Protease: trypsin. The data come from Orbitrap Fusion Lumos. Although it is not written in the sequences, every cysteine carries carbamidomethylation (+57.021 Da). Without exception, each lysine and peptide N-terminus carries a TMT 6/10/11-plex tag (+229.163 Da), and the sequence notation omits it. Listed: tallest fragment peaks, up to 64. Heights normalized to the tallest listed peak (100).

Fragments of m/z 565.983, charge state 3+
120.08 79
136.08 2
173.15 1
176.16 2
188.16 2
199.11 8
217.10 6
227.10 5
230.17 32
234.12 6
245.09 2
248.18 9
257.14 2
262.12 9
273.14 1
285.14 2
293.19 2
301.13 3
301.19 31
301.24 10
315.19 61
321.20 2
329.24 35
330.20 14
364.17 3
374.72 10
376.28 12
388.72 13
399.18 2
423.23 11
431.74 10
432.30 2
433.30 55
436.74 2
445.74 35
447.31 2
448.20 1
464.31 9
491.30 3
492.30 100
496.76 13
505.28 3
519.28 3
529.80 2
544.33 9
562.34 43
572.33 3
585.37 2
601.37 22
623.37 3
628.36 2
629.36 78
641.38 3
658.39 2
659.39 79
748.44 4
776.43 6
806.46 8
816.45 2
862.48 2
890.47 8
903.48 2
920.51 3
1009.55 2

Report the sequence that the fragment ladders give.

With m/z 565.983 and charge 3+, the precursor has a neutral mass of 1694.927 Da.

y series read C-terminus first; origin at water plus a proton (19.018):
y1 376.28: +357.26 = K(+229.16)
y2 433.30: +57.02 = G
y3 562.34: +129.04 = E
y4 659.39: +97.05 = P
y5 806.46: +147.07 = F
y6 920.51: +114.05 = N
Whole peptide (MH+) minus the last y ion: 775.42 = a stretch of undetermined residues

We read the b series from the N-terminus, starting from a proton (1.007):
b1 329.24: +328.23 = V with the terminal +229.16
b2 492.30: +163.06 = Y
b3 629.36: +137.06 = H
b4 776.43: +147.07 = F
b5 890.47: +114.04 = N

The match is VYHFNFPEGK (calculated mass 1694.919 Da).

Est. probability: 99%
Peak identities: 120.08 is imm(F) | 136.08 is imm(Y) | 199.11 is int PE-CO | 227.10 is int PE | 230.17 is intact tag | 234.12 is int FN-CO | 257.14 is int HF-CO | 262.12 is int FN | 273.14 is int YH-CO | 285.14 is int HF | 301.13 is int YH | 301.24 is a1 | 315.19 is b3++ | 321.20 is y4-H2O++ | 329.24 is b1 | 330.20 is y4++ | 376.28 is y1 | 388.72 is b4++ | 399.18 is int HFN | 433.30 is y2 | 436.74 is b5-H2O++ | 445.74 is b5++ | 448.20 is int YHF | 464.31 is a2 | 492.30 is b2 | 519.28 is b6++ | 544.33 is y3-H2O | 562.34 is y3 | 601.37 is a3 | 629.36 is b3 | 641.38 is y4-H2O | 659.39 is y4 | 748.44 is a4 | 776.43 is b4 | 806.46 is y5 | 862.48 is a5 | 890.47 is b5 | 903.48 is y6-NH3 | 920.51 is y6